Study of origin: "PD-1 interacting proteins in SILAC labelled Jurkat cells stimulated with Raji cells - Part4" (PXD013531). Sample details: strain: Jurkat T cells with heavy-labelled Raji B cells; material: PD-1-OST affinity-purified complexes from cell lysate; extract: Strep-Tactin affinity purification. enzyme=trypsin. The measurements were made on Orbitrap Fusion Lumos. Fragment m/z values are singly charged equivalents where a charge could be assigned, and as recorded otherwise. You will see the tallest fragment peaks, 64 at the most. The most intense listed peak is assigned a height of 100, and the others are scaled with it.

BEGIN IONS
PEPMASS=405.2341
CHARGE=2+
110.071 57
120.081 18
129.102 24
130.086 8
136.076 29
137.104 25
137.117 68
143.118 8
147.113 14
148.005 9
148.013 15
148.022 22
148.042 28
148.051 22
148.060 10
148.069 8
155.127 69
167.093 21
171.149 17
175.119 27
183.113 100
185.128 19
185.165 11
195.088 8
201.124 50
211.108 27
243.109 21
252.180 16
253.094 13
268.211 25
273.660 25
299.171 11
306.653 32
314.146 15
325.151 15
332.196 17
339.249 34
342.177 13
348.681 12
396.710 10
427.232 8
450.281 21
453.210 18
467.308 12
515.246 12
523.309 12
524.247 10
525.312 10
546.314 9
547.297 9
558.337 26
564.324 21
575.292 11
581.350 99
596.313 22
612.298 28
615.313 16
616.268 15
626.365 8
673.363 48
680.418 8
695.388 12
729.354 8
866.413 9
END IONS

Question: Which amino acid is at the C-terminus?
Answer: The residue is lysine (K).

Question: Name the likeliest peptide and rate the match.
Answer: EVNQALK(+8)
Conf.: 0.99
Competing matches: n/a

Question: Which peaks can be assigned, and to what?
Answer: 137.117 is y1-H2O, 155.127 is y1, 201.124 is a2, 211.108 is b2-H2O, 268.211 is y2, 314.146 is int(NQA), 325.151 is b3-H2O, 332.196 is y6-NH3^2, 339.249 is y3, 342.177 is int(VNQ), 427.232 is int(NQAL), 450.281 is y4-NH3, 453.210 is b4-H2O, 467.308 is y4, 524.247 is b5-H2O, 564.324 is y5-NH3, 581.350 is y5, 680.418 is y6